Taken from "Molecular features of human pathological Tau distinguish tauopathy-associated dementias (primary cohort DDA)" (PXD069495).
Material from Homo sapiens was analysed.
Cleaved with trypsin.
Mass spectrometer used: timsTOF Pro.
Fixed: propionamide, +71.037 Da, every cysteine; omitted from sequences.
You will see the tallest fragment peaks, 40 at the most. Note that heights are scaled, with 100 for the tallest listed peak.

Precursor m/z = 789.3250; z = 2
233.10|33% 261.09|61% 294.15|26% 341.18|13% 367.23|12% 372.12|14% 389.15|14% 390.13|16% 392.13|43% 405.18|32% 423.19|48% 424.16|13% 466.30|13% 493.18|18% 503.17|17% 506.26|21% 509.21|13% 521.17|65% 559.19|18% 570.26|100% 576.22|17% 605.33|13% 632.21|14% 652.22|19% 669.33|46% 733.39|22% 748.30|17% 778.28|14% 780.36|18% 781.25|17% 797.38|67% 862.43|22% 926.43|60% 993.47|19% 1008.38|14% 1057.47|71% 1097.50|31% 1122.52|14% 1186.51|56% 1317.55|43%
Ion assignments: a2 at 233.10; b2 at 261.09; y2 at 294.15; internal EME-H2O at 372.12; internal MEQ at 389.15; internal EME at 390.13; b3 at 392.13; y3-H2O at 405.18; y3 at 423.19; internal FEM(ox) at 424.16; a4 at 493.18; b4-H2O at 503.17; y4-CH4SO at 506.26; b4 at 521.17; y4 at 570.26; y5-CH4SO at 605.33; b5 at 652.22; y5 at 669.33; y6-CH4SO at 733.39; y6-NH3 at 780.36; b6 at 781.25; y6 at 797.38; y7-CH4SO at 862.43; y7 at 926.43; y8-CH4SO at 993.47; b8 at 1008.38; y8 at 1057.47; y9-CH4SO at 1122.52; y9 at 1186.51; y10 at 1317.55
Top hit: MEMEMEQVFEM(ox)K
Estimated probability: 99%
PTMs: oxidation on M11
Chemical formula: C65H104N14O23S4
Calculated mass: 1576.6282 Da
Share of listed intensity explained: 86%
Cleavages seen: 9 of 11
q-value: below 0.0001
Source protein: Septin-7 (SEPTIN7, Q16181)
Location: 353-364
Species: Homo sapiens
Precursor neutral mass: 1576.635 Da
Order taken from the database: M1-E2, M11-K12